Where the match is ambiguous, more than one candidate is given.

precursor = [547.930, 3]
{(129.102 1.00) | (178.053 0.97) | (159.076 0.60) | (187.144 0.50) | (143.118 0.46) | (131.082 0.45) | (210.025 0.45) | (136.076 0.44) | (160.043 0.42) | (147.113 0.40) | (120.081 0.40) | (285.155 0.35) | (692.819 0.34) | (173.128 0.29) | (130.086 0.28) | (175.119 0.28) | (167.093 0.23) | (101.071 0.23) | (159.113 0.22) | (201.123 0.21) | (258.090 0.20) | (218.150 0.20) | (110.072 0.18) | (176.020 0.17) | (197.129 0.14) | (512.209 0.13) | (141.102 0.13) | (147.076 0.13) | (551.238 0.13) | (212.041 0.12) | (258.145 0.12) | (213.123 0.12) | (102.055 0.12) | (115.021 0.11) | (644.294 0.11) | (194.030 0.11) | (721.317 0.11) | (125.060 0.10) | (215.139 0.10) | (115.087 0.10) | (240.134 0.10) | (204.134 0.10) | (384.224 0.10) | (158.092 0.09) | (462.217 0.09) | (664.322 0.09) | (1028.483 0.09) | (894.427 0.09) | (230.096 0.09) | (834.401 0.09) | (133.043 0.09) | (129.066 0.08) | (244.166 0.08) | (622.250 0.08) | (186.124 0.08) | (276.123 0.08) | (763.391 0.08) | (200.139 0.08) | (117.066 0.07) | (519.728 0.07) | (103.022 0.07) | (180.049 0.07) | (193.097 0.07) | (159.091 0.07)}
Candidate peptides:
1. SAVPC(cam)VH(cam)IVC(cam)DEAK: fairly high, 90%
Modified residues: carbamidomethylation on C5, carbamidomethylation on H7 and carbamidomethylation on C10
Formula: C68H112N20O23S2
Explained intensity: 38%
From protein: VWFA domain-containing protein (BOX15_Mlig000187g2, A0A267H7R9)
Position in protein: 1464-1477
Protein's organism: Macrostomum lignano
Measured neutral mass: 1640.768 Da
Peak assignments: 102.06 imm(E) | 110.07 imm(H) | 129.10 y1-H2O | 130.09 y1-NH3 | 131.08 a2 | 133.04 imm(C(cam)) | 147.11 y1 | 159.08 b2 | 200.14 y2-H2O | 201.12 y2-NH3 | 218.15 y2 | 240.13 b3-H2O | 258.15 b3 | 462.22 y4 | 551.24 int PC(cam)VH(cam) | 622.25 y5 | 644.29 y10++ | 664.32 int PC(cam)VH(cam)I | 692.82 y11++ | 721.32 y6 | 763.39 int PC(cam)VH(cam)IV | 834.40 y7 | 1028.48 y8

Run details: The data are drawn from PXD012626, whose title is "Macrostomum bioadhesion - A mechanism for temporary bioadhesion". The sample material stems from Macrostomum lignano. The sample: strain: DV1; material: adhesive footprints. Protease used: trypsin. Tandem mass spectra were obtained on Q Exactive by means of HCD fragmentation.